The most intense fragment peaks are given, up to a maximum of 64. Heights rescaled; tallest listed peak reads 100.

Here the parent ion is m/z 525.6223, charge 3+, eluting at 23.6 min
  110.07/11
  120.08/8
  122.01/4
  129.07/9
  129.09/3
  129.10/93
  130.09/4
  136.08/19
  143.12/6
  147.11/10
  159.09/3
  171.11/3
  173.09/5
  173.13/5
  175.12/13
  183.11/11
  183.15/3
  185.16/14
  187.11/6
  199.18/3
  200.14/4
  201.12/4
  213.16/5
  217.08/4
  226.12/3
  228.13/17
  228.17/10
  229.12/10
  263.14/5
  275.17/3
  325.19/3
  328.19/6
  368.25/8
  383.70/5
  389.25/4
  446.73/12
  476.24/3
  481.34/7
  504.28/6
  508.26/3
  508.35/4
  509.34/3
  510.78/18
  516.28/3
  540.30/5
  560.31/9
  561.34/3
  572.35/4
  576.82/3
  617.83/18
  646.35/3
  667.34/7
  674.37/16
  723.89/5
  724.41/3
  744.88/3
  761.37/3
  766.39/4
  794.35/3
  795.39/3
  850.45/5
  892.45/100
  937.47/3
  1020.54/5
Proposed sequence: GAVIDVKPQYDITR [almost certain, 99%]
Modifications: none
Monoisotopic mass: 1573.8464 Da
Precursor error: -0.8 ppm
Bonds covered: 10 of 13
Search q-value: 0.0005
Measured neutral mass: 1573.845 Da
What each peak is:
  892.45 y7
  136.08 imm(Y)
  617.83 y10 2+
  510.78 y8 2+
  228.13 b3
  674.37 y11 2+
  185.16 VI-CO internal
  175.12 y1
  446.73 y7 2+
  228.17 VK internal
  229.12 ID internal
  129.07 b2
  560.31 y9 2+
  667.34 y5
  328.19 VID internal
  143.12 AV-CO internal
  504.28 y4
  1020.54 y8
  213.16 VI internal
  200.14 a3
  389.25 y3
  201.12 ID-CO internal
  171.11 AV internal
  226.12 PQ internal

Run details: Protease for the digest: trypsin. Note that the data were acquired on Orbitrap Exploris 480 with HCD fragmentation.